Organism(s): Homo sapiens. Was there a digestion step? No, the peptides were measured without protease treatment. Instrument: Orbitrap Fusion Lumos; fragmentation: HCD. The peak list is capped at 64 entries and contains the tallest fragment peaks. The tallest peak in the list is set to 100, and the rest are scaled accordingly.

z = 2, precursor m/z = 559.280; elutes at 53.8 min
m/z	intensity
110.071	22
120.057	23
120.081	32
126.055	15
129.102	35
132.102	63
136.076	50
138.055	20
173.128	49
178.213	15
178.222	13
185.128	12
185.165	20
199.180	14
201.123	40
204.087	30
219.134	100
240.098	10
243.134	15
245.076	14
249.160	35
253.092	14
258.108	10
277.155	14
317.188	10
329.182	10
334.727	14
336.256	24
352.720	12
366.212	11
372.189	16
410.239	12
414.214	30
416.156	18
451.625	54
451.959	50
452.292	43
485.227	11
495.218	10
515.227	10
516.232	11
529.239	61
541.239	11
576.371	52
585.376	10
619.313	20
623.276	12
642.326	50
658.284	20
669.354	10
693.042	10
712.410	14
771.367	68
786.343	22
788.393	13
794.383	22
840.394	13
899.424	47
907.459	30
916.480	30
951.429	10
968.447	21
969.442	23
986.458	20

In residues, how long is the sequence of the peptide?
9 amino acid residues.

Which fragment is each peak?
{"H immonium": 110.071, "y_1": 132.102, "Y immonium": 136.076, "y_2-H2O": 201.123, "y_2": 219.134, "internal EQ-H2O": 240.098, "internal LE": 243.134, "a_2": 249.160, "internal HD": 253.092, "internal EQ": 258.108, "b_2": 277.155, "y_3-H2O": 329.182, "b_3": 414.214, "internal YHD": 416.156, "internal HDLE": 495.218, "b_4": 529.239, "b_5": 642.326, "b_6": 771.367, "b_7": 899.424, "b_8-H2O": 968.447, "b_8-NH3": 969.442, "b_8": 986.458}

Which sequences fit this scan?
IYHDLEQSI
Certainty: 99%

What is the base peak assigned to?
The peak at m/z 219.134 is the ion y_2, which here means the last 2 residues (SI), charge 1+.

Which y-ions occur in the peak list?
y1 and y2.